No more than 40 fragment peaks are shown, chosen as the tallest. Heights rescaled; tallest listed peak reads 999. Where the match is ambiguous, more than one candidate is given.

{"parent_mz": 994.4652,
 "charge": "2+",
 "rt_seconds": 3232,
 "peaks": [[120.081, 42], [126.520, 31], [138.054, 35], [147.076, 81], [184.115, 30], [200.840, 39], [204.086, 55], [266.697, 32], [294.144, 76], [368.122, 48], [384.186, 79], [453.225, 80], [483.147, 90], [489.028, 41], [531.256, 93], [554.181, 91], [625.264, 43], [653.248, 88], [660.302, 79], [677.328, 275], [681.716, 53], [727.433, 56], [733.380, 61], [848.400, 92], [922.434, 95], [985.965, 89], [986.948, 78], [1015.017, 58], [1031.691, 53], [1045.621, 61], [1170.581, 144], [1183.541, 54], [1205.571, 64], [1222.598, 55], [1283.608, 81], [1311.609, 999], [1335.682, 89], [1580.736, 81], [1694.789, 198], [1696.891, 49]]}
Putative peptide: DDHDAVLRFNGAPTANFQ (prob. 99%)
Mods: none | Elemental formula: C86H126N26O29 | Theoretical neutral mass: 1986.9184 Da | Bonds covered: 11 of 17 | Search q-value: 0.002 | From protein: Beta-galactoside alpha-2,6-sialyltransferase 1 (ST6GAL1, P15907) | Precursor neutral mass: 1986.916 Da | Residues the ladder does not order: D1-H3, F9-N10, G11-A12, P13-A15
Matched peaks: Imm-F = 120.081; y1 = 147.076; y2 = 294.144; b3 = 368.122; PTAN internal = 384.186; b4 = 483.147; PTANF internal = 531.256; b5 = 554.181; b6 = 653.248; y6-NH3 = 660.302; y6 = 677.328; b8 = 922.434; prec-NH3++ = 985.965; b10 = 1183.541; y11-NH3 = 1205.571; y11 = 1222.598; a12 = 1283.608; b12 = 1311.609; y12 = 1335.682; b15 = 1580.736; b16 = 1694.789

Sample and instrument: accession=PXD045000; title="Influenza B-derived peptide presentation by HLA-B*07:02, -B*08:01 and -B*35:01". Sample from Homo sapiens. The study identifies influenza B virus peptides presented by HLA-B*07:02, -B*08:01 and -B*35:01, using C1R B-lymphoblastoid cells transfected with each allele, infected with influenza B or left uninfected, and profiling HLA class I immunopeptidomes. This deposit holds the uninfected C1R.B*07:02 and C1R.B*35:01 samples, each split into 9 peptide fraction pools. Conditions of this sample: strain: C1R.B*07:02; material: B-lymphoblastoid cells; genotype: transfected with HLA-B*07:02; treatment: uninfected; extract: HLA class I peptides immunopurified with W6/32 antibody; fraction: pool 8. These peptides were analyzed without prior protease digestion. Mass spectrometer: Q Exactive.